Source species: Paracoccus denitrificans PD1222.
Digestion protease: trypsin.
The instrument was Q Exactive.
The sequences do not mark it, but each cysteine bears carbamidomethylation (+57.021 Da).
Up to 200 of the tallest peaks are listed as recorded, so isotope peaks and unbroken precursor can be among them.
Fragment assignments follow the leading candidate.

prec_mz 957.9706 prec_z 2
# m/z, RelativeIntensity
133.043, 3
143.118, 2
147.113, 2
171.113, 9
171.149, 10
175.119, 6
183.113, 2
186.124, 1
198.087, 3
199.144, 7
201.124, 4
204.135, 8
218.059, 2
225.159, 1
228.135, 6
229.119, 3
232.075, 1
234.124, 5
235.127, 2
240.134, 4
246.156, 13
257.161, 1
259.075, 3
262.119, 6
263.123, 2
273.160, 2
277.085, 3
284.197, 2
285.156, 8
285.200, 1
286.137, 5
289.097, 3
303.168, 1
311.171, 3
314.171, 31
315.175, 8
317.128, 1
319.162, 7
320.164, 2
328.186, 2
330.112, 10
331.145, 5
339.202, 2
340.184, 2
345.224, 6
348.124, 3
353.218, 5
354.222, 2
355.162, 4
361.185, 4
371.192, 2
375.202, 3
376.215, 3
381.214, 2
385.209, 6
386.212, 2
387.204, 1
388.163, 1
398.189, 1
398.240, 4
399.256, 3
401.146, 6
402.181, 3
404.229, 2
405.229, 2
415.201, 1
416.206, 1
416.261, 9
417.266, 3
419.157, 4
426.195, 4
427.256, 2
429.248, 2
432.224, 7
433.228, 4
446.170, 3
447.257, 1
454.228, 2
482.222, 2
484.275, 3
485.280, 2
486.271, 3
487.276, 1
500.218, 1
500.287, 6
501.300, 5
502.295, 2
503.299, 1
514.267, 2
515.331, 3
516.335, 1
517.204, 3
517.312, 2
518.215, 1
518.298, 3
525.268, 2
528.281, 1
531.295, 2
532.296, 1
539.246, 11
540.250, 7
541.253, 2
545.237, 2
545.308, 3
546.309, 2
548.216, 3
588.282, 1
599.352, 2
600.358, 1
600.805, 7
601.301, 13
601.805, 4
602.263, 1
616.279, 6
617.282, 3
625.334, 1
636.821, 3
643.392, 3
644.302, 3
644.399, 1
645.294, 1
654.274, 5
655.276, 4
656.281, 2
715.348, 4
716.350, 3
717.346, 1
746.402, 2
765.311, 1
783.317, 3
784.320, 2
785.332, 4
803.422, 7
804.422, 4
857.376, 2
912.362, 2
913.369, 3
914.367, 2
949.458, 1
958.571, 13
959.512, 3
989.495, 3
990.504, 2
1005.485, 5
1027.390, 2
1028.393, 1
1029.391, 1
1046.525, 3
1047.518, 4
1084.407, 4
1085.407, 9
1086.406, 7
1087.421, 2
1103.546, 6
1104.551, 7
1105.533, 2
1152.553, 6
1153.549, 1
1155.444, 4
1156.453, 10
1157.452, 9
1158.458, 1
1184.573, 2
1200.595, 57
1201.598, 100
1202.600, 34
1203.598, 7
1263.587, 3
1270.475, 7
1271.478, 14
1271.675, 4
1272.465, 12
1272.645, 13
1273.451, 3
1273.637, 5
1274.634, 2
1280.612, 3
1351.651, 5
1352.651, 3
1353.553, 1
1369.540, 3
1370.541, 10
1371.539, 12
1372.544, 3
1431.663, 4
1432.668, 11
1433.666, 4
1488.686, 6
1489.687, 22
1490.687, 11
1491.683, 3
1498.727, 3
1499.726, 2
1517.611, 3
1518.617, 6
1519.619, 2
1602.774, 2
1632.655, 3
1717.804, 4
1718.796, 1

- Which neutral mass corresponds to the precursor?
  Applying (m/z − 1.00728) × 2 yields 1913.927 Da.

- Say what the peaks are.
  175.119 [y1 +R] | 246.156 [y2 +A] | 345.224 [y3 +V] | 416.261 [y4 +A] | 515.331 [y5 +V] | 643.392 [y6 +Q] | 803.422 [y7 +C] | 989.495 [y8 +W] | 1046.525 [y9 +G] | 1103.546 [y10 +G] | 1200.595 [y11 +P] | 600.805 [y11 2+] | 1431.663 [y13 +CA] | 1488.686 [y14 +G] | 199.144 [b2 +VV] | 314.171 [b3 +D] | 427.256 [b4 +L] | 484.275 [b5 +G] | 644.302 [b6 +C] | 715.348 [b7 +A] | 171.149 [a2] | 949.458 [precursor-NH3 2+] | 289.097 [GCA internal] | 328.186 [VDL internal] | 331.145 [LGC internal] | 385.209 [VDLG internal] | 388.163 [CQV internal] | 402.181 [LGCA internal] | 446.170 [DLGC internal] | 133.043 [Imm-C(cam)] | 315.175 [b3 iso1] | 386.212 [VDLG internal iso1] | 417.266 [y4 iso1] | 516.335 [y5 iso1] | 644.399 [y6 iso1] | 716.350 [b7 iso1] | 804.422 [y7 iso1] | 990.504 [y8 iso1] | 1104.551 [y10 iso1]

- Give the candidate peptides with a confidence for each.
  VVDLGCAPGGWCQVAVAR
Probability correct: 0.99
Likely interfering peptide: IGLNFVDAGDEEDGYDGK/2 at m/z 957.42, with 147.113 [y1] | 171.113 [b2] | 204.135 [y2] | 284.197 [b3] | 319.162 [y3] | 398.240 [b4] | 482.222 [y4] | 539.246 [y5] | 545.308 [b5] | 654.274 [y6] | 783.317 [y7] | 912.362 [y8] | 1027.390 [y9] | 1084.407 [y10] | 1155.444 [y11] | 1270.475 [y12] | 1369.540 [y13]